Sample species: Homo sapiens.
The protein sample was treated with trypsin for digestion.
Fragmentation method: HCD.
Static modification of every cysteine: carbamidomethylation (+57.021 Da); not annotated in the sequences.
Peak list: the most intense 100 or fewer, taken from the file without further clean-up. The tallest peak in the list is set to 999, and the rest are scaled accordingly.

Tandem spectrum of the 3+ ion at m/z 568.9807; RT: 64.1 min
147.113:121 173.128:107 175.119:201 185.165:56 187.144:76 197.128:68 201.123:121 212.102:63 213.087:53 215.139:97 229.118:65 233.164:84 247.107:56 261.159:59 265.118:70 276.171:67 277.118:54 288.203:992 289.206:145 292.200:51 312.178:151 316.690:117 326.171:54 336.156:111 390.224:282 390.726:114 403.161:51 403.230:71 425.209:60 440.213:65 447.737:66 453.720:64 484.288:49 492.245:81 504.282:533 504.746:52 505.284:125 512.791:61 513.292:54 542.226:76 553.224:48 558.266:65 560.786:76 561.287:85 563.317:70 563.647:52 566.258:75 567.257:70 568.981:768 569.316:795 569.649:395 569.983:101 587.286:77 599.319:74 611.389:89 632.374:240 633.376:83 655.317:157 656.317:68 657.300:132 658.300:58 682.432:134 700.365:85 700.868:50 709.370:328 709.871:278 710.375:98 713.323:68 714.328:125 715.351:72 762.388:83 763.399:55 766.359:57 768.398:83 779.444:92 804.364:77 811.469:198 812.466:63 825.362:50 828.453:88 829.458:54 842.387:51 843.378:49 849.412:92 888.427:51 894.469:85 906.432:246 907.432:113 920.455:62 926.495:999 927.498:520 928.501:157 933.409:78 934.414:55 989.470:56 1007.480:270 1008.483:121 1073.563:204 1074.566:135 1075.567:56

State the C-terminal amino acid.
Arginine, symbol R.

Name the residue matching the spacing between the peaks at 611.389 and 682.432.
The spacing comes out at 71.043. That corresponds to alanine (A), residue mass 71.037.

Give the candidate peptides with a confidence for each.
1. LVREIAQ[+0.9840]DFKTDLR (0.99)

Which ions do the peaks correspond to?
m/z 175.119: y1
m/z 185.165: a2
m/z 201.123: int. DL-CO
m/z 229.118: int. DL
m/z 276.171: int. FK
m/z 288.203: y2
m/z 289.206: y2 isotope
m/z 316.690: y5 2+
m/z 390.224: y6 2+
m/z 390.726: y6 2+ isotope
m/z 403.230: y3
m/z 447.737: y7 2+
m/z 492.245: int. DFKT
m/z 504.282: y4
m/z 505.284: y4 isotope
m/z 568.981: parent 3+
m/z 569.316: parent 3+ isotope
m/z 569.649: parent 3+ 2nd isotope
m/z 569.983: parent 3+ 3rd isotope
m/z 611.389: b5
m/z 632.374: y5
m/z 633.376: y5 isotope
m/z 682.432: b6
m/z 700.365: b12-H2O 2+
m/z 700.868: b12-H2O 2+ isotope
m/z 709.370: b12 2+
m/z 709.871: b12 2+ isotope
m/z 710.375: b12 2+ 2nd isotope
m/z 779.444: y6
m/z 811.469: b7
m/z 812.466: b7 isotope
m/z 894.469: y7
m/z 926.495: b8
m/z 927.498: b8 isotope
m/z 928.501: b8 2nd isotope
m/z 1073.563: b9
m/z 1074.566: b9 isotope
m/z 1075.567: b9 2nd isotope

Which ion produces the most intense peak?
Ion b8 is the peak at m/z 926.495: the first 8 residues (LVREIAQD), charge 1+.

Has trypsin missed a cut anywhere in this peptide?
Cleavage did not occur after R3 and K10; the total is 2.

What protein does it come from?
Histone H3.3 (H3-3A, P84243), residues 71 to 84 (shared; other genes: 2).